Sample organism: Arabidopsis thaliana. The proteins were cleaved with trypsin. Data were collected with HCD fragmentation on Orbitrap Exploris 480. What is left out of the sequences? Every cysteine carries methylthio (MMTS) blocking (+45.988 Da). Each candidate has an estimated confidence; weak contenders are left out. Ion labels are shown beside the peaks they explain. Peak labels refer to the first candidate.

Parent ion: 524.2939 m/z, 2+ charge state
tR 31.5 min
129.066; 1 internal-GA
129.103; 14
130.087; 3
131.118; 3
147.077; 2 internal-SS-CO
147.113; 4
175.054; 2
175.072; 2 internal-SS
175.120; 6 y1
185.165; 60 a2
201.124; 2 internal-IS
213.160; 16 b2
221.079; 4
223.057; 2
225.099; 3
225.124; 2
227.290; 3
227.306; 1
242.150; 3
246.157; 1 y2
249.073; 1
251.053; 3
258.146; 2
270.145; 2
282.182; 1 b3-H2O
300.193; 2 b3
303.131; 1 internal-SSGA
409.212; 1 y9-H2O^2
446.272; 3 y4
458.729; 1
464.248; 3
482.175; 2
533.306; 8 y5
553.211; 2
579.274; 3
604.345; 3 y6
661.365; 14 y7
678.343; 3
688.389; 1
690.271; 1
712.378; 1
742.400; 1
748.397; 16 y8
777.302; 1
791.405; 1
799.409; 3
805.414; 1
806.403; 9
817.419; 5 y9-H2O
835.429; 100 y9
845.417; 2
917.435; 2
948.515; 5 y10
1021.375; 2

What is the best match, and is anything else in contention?
1. VISSGASTVAR [confident]

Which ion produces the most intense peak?
It is y9 at m/z 835.429: the last 9 residues (SSGASTVAR), charge 1+.

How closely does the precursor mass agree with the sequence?
The calculated m/z comes out at 524.2933, for an error of +1.2 ppm.

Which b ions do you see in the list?
b2 and b3.

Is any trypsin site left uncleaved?
None present.